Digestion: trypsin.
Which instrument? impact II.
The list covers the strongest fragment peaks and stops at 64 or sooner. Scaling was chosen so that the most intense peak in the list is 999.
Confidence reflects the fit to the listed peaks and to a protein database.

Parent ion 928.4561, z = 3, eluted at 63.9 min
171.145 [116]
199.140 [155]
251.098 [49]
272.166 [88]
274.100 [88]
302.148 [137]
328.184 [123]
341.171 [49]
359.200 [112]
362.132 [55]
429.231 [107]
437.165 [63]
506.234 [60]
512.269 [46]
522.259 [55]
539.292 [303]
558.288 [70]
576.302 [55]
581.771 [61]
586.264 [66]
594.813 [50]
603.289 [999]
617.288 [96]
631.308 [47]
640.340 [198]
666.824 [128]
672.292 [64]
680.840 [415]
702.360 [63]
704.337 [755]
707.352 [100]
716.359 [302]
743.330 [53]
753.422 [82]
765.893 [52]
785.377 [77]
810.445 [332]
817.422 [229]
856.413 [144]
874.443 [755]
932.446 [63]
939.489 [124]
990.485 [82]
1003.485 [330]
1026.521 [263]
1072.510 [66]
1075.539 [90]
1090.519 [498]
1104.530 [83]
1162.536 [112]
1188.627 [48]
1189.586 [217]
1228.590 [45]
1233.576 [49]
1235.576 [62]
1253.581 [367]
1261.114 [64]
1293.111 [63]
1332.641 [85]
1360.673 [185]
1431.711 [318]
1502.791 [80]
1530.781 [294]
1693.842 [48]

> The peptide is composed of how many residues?
It contains 25 residues.

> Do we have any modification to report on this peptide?
Yes. Modification(s): oxidation on M22.

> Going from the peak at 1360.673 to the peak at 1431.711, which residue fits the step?
Gap of 71.038 observed, consistent with residue mass 71.037 for alanine (A).

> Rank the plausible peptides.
{"VVETFIDRDLGDAVYSEGLTPM(+15.99)SPR": "secure, 99%"}

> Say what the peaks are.
359.200: y3
506.234: y4
603.289: y5
302.148: y5 2+
704.337: y6
817.422: y7
874.443: y8
1003.485: y9
1090.519: y10
1253.581: y11
990.485: y18 2+
1104.530: y20 2+
1228.590: y22 2+
1293.111: y23 2+
199.140: b2
328.184: b3
429.231: b4
576.302: b5
1075.539: b9
1188.627: b10
594.813: b10 2+
1360.673: b12
680.840: b12 2+
1431.711: b13
716.359: b13 2+
1530.781: b14
765.893: b14 2+
1693.842: b15
539.292: y5-CH4SO
586.264: y5-NH3
640.340: y6-CH4SO
753.422: y7-CH4SO
810.445: y8-CH4SO
939.489: y9-CH4SO
1026.521: y10-CH4SO
1072.510: y10-H2O
1189.586: y11-CH4SO
1235.576: y11-H2O
1261.114: y23-CH4SO 2+
558.288: b5-H2O
707.352: b13-H2O 2+
1502.791: a14
437.165: int YSEG

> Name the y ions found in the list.
y3, y4, y5, y6, y7, y8, y9, y10, y11, y18, y20, y22 and y23.